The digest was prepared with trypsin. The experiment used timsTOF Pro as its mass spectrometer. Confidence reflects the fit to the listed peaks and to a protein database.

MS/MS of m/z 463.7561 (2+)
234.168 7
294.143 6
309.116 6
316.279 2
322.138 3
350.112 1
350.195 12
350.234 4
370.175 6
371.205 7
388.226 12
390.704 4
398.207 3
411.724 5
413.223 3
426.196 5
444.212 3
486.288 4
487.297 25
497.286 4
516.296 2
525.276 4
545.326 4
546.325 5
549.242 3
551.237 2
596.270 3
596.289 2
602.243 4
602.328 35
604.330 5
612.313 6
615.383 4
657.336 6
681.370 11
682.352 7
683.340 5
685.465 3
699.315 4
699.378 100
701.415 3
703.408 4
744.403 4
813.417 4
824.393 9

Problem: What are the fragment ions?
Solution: 699.378 is y6; 602.328 is y5; 487.297 is y4; 350.195 is y6(2+); 388.226 is y3; 681.370 is y6-18; 371.205 is y3-17; 682.352 is y6-17; 426.196 is internal NPDV; 813.417 is y7; 398.207 is y7-18(2+)

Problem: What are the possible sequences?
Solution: LNPDVNVR 99%

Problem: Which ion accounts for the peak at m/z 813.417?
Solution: At m/z 813.417 the ion is y7, which denotes the last 7 residues (NPDVNVR), charge 1+.

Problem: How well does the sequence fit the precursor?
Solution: Calculated m/z: 463.7563; error: -0.5 ppm.